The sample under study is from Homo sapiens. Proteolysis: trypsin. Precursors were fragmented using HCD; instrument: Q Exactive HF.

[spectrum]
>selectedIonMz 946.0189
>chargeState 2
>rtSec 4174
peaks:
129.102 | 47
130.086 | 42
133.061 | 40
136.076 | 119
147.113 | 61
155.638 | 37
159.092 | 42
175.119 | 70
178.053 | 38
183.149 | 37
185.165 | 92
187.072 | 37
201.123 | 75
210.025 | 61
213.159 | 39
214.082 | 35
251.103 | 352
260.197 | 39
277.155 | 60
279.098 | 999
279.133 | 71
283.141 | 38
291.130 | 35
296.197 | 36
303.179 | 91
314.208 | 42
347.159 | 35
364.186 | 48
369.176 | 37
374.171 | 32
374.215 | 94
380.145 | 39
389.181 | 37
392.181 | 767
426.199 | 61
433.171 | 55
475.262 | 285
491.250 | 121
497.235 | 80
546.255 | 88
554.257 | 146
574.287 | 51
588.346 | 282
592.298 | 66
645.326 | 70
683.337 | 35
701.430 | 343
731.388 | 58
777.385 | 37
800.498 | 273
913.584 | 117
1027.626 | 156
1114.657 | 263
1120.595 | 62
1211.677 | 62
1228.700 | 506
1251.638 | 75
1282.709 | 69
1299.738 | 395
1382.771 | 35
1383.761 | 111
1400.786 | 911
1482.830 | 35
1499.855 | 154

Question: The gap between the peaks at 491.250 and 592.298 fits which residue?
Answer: Gap of 101.048 observed, consistent with residue mass 101.048 for threonine (T).

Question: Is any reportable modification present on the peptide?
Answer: No reportable modification.

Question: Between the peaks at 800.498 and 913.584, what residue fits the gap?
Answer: The difference is 113.086, which corresponds to leucine or isoleucine (L/I), residue mass 113.084.

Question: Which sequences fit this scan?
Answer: DYLVTANSNLVIITAGAR
Est. probability: 99%

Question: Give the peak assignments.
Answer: 175.119 = y1 +R, 303.179 = y3 +GA, 374.215 = y4 +A, 475.262 = y5 +T, 588.346 = y6 +I, 701.430 = y7 +I, 800.498 = y8 +V, 913.584 = y9 +L, 1027.626 = y10 +N, 1114.657 = y11 +S, 1228.700 = y12 +N, 1299.738 = y13 +A, 1400.786 = y14 +T, 1499.855 = y15 +V, 279.098 = b2 +DY, 392.181 = b3 +L, 491.250 = b4 +V, 592.298 = b5 +T, 777.385 = b7 +AN, 1211.677 = y12-17, 1282.709 = y13-17, 1382.771 = y14-18, 1383.761 = y14-17, 1482.830 = y15-17, 374.171 = b3-18, 574.287 = b5-18, 645.326 = b6-18, 251.103 = a2, 364.186 = a3, 185.165 = internal LV-28, 201.123 = internal VT, 213.159 = internal LV, 277.155 = internal YL, 296.197 = internal LVT-18, 314.208 = internal LVT, 136.076 = imm(Y)

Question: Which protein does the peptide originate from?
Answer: L-lactate dehydrogenase A-like 6A (LDHAL6A, Q6ZMR3), residues 82 to 99.

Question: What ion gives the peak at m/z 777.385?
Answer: The ion b7 gives the peak at m/z 777.385; it corresponds to the first 7 residues (DYLVTAN), charge 1+.

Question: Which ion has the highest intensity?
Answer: Identity of m/z 279.098: b2 - the first 2 residues (DY), charge 1+.

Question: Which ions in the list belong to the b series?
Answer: b2, b3, b4, b5 and b7.